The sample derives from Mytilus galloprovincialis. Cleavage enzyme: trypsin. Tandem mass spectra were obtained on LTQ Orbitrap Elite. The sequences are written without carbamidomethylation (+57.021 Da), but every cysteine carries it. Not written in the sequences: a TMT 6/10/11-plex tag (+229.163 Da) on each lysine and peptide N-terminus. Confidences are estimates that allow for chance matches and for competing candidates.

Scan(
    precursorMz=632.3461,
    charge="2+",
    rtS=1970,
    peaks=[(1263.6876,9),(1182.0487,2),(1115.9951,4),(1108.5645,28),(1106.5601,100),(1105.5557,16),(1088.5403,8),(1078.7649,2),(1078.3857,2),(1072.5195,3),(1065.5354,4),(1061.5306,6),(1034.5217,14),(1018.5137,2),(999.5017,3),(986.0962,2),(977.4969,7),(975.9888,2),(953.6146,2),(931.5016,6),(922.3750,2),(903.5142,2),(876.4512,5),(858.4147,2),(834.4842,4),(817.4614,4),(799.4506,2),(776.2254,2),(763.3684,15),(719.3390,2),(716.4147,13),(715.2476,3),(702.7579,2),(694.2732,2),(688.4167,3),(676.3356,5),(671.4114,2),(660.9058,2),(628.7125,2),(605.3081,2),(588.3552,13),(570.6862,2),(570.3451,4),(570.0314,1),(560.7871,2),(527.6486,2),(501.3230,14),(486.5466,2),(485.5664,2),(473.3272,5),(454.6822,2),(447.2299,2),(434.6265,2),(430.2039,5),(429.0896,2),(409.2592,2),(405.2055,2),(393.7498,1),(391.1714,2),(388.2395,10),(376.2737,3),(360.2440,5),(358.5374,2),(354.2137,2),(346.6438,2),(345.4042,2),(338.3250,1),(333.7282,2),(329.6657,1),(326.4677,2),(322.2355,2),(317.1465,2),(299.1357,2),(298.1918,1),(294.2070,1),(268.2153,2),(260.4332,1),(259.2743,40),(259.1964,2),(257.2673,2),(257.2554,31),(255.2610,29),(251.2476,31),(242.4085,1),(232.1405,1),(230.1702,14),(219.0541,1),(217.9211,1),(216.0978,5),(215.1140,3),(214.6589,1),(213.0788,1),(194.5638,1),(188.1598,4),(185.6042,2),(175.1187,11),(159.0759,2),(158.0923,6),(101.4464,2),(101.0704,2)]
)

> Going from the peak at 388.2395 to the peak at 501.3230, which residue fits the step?
Gap: 113.0835 | Match: leucine or isoleucine (L/I) | Residue mass: 113.0841

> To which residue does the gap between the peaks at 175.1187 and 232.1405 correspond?
Difference 57.0218, in line with glycine (G) (residue mass 57.0215).

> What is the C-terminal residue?
That is arginine (R).

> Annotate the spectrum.
175.1187 y1 +R
232.1405 y2 +G
447.2299 y4 +NT
676.3356 y6 +QT
763.3684 y7 +S
876.4512 y8 +I
977.4969 y9 +T
388.2395 b2 +GT
501.3230 b3 +I
588.3552 b4 +S
716.4147 b5 +Q
817.4614 b6 +T
931.5016 b7 +N
158.0923 y1-NH3
215.1140 y2-NH3
430.2039 y4-NH3
329.6657 y6-H2O 2+
570.3451 b4-H2O
799.4506 b6-H2O
259.1964 a1
360.2440 a2
473.3272 a3
688.4167 a5
903.5142 a7
1263.6876 precursor
299.1357 internal SQT-H2O
317.1465 internal SQT
101.0704 immonium Q
230.1702 tag ion

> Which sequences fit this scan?
- GTISQTNTGR	99%